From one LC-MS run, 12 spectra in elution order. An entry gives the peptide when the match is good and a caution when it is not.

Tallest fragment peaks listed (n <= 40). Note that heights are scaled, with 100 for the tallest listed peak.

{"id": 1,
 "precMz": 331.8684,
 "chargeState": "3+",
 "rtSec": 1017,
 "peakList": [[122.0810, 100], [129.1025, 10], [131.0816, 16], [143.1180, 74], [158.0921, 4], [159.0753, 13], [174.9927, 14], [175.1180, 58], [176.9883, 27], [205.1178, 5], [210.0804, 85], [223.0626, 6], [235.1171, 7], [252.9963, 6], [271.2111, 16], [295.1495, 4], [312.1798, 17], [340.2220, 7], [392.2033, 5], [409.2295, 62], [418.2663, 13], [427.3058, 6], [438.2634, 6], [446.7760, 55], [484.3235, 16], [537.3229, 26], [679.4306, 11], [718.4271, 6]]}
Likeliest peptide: unassigned

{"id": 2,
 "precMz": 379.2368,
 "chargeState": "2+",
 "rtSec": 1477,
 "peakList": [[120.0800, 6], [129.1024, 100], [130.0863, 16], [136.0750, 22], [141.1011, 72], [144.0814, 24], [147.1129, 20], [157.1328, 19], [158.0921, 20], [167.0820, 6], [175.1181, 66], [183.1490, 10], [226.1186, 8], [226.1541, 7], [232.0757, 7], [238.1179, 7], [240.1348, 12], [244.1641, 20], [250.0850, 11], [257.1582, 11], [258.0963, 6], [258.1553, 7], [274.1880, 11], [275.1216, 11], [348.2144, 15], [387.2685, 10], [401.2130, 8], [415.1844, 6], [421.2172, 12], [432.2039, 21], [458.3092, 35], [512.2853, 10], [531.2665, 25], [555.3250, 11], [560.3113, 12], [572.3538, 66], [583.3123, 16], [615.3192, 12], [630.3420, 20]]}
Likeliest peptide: KGARTPK
How sure: about even, 55%
Next best: another sequence or form (about even, 45%)
Marked peaks:
y1-H2O	129.1024
y1-NH3	130.0863
y1	147.1129
y2-H2O	226.1541
b3-NH3	240.1348
y2	244.1641
b3	257.1582
y5-NH3	555.3250
y5	572.3538

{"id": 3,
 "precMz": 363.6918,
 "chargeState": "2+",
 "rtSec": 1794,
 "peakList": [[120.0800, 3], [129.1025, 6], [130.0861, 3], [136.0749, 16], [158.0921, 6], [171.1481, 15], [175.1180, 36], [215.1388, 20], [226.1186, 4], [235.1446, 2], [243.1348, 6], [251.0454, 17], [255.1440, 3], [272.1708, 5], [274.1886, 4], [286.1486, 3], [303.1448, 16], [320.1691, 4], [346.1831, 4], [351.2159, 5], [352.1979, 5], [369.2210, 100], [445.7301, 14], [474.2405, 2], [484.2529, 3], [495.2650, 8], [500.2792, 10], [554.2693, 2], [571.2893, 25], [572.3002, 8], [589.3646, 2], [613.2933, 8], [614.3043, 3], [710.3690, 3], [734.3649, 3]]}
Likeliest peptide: GPAPQEK
How sure: less likely, 35%
Next best: another sequence or form (more likely than not, 65%)
Marked peaks:
y1-H2O	129.1025
y1-NH3	130.0861
b3	226.1186
y5	572.3002

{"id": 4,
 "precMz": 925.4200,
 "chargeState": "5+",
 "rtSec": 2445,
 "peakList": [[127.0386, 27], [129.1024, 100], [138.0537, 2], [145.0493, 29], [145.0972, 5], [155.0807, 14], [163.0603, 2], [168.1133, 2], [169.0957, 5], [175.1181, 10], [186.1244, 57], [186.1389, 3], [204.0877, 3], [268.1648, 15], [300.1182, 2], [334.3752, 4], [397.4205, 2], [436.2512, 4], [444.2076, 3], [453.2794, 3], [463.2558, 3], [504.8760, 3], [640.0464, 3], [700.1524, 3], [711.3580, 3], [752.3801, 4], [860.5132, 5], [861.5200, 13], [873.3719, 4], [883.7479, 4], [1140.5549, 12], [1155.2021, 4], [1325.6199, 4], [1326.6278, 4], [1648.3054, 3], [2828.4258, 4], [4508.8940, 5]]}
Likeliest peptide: unknown

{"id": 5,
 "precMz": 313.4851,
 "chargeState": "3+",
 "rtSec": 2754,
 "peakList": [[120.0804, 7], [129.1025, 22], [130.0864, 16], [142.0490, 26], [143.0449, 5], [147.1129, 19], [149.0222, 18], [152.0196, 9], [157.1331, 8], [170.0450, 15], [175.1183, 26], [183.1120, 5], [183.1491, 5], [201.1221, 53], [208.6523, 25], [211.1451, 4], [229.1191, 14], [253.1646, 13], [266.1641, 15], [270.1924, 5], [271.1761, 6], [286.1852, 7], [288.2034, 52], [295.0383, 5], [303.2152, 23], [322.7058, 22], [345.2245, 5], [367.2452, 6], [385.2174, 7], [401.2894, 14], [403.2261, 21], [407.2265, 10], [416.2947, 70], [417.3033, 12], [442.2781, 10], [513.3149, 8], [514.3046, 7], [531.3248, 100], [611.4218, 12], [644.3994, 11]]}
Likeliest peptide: EVFC(+57.02)DIR
How sure: more likely than not, 65%
Next best: another sequence or form (less likely, 35%)
Marked peaks:
immonium F	120.0804
y1	175.1183
a2	201.1221
b2	229.1191
y2-H2O	270.1924
y2-NH3	271.1761
y2	288.2034
y3-H2O	385.2174
y3	403.2261

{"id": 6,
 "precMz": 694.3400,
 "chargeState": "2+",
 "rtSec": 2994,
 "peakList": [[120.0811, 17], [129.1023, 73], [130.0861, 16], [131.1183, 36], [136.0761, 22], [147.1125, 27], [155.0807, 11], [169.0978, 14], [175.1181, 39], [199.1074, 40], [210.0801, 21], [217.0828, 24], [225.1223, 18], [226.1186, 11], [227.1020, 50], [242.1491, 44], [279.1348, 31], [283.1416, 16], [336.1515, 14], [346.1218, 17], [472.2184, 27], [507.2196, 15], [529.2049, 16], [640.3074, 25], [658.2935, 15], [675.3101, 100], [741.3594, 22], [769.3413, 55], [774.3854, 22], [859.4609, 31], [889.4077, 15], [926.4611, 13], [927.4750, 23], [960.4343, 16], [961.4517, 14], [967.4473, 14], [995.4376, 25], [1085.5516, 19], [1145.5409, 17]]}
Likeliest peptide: LQNAADVPANMDK as its M+1 isotope
How sure: highly likely, 90%
Bonds covered: 7 of 12 | Residues whose order the peaks leave open: L1-Q2, N3-A4, P8-A9, N10-D12
Marked peaks:
y1-H2O	129.1023
y1-NH3	130.0861
y1	147.1125
b2-NH3	225.1223
b2	242.1491
internal PAN	283.1416
y9-NH3++	472.2184
y4	507.2196
internal PANMD	529.2049
y6-NH3	658.2935
y6	675.3101
y7	774.3854
y8	889.4077
y9	960.4343
y11	1145.5409

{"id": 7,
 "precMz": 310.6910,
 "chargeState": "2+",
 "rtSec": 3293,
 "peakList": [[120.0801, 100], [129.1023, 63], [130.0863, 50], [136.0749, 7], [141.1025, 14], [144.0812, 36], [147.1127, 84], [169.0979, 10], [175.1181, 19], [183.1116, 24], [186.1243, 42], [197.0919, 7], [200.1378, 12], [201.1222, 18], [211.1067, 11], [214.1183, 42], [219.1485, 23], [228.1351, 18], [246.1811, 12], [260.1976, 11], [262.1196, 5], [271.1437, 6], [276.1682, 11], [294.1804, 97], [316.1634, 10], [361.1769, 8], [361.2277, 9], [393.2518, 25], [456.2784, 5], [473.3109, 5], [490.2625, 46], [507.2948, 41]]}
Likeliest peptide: unassigned

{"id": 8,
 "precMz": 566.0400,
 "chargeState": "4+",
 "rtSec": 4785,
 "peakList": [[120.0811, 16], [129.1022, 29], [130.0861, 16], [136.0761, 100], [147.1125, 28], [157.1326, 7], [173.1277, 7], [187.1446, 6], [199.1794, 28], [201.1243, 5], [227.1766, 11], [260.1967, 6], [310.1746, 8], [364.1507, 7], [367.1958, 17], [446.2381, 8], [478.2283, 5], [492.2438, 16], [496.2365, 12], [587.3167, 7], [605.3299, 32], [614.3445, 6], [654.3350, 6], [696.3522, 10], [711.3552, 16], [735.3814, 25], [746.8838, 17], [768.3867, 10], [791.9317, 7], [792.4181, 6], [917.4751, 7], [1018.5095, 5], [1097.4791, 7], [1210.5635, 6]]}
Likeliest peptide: unidentified

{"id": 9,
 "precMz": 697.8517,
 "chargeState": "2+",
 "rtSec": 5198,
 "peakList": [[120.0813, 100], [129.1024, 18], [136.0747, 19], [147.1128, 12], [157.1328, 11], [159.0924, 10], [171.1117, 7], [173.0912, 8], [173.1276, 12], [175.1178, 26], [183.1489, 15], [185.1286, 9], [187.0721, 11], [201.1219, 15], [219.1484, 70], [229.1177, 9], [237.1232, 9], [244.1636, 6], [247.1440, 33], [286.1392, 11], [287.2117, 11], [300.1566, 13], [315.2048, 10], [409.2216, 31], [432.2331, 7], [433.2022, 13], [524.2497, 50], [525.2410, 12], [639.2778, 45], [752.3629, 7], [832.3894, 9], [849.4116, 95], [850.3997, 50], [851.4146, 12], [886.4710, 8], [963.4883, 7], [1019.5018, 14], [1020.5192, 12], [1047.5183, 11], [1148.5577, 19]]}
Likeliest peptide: LSFGDTQTIWAR
How sure: less likely, 25%
Next best: another sequence or form (more likely than not, 75%)
Marked peaks:
immonium F	120.0813
immonium W	159.0924
a2	173.1276
y1	175.1178
b2	201.1219
y3	432.2331
b8-H2O	832.3894
b8	850.3997
b9	963.4883
y9	1047.5183

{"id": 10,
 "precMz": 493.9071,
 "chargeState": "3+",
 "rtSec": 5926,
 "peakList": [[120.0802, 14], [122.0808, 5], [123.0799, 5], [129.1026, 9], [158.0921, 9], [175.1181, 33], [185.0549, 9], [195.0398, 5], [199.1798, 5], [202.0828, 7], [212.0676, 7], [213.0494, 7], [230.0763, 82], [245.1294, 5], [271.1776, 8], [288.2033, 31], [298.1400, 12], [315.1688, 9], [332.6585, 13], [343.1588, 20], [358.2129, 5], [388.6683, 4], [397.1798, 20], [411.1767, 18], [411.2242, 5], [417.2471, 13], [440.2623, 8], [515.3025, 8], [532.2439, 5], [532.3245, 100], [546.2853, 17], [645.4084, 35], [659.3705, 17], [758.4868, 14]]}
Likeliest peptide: unassigned

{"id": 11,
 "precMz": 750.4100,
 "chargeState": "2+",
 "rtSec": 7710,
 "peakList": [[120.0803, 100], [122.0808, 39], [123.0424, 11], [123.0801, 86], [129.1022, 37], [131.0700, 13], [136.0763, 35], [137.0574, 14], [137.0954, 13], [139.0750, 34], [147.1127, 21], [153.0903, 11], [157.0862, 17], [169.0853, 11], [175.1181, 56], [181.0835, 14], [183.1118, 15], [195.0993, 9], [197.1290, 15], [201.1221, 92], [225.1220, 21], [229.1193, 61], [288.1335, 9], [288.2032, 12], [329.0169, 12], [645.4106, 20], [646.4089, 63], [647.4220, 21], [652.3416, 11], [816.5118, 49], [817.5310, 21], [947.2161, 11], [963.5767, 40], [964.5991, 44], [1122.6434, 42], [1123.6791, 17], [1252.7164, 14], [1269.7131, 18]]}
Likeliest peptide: no confident match

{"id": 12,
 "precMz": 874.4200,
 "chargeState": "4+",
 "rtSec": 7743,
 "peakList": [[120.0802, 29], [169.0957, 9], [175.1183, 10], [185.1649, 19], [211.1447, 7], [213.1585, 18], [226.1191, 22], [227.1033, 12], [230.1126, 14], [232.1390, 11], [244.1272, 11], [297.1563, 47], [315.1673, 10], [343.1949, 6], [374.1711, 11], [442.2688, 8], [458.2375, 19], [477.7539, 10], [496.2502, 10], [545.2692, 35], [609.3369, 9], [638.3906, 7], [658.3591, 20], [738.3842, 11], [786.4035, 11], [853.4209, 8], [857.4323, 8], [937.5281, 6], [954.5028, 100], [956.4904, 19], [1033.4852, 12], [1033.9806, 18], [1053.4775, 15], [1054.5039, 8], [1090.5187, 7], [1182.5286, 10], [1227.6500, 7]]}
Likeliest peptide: none found

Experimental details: Sample organism: Rattus norvegicus. Proteolysis: trypsin. Spectrometer: Q Exactive.